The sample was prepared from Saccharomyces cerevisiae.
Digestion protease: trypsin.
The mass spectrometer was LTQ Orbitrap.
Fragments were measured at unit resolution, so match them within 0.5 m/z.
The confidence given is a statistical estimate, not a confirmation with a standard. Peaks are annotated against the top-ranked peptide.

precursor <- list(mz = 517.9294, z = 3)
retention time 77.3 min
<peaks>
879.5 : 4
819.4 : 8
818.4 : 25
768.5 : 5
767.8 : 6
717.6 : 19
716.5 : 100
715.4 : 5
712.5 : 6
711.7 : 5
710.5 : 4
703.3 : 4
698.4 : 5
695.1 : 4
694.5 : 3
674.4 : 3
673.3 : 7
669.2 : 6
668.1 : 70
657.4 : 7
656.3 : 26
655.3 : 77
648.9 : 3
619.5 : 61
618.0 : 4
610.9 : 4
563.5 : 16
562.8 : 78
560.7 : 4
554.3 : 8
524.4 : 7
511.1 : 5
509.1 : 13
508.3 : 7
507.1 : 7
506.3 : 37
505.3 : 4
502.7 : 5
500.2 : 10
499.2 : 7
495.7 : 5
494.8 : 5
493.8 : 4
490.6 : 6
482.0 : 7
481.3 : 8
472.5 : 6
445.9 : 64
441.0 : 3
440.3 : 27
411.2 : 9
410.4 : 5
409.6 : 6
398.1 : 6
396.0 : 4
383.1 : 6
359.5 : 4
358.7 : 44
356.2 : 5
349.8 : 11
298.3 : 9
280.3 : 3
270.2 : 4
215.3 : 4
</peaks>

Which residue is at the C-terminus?
K, lysine.

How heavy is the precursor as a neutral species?
1550.766 Da [(m/z − 1.00728) × 3].

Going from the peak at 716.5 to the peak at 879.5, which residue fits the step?
Observed 163.0, residue mass 163.1, matched to tyrosine (Y).

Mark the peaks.
y6+ 716.5, y6++ 358.7, y7+ 879.5, y7++ 440.3, y9++ 562.8, y11++ 712.5, b5+ 673.3, y6-H2O++ 349.8, b3-NH3+ 411.2, b5-H2O+ 655.3, b6-H2O+ 818.4, y10++ or y5+ 619.5, b5+ 13C 674.4, y6+ 13C 717.6, b6-H2O+ 13C 819.4

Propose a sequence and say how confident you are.
QWINMYPELSHK(+6.02)
Assignment confidence: 0.99

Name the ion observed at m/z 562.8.
m/z 562.8 is assigned as y9++, that is, the last 9 residues (NMYPELSHK), charge 2+.

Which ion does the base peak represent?
m/z 716.5 is due to y6+, that is, the last 6 residues (PELSHK), charge 1+.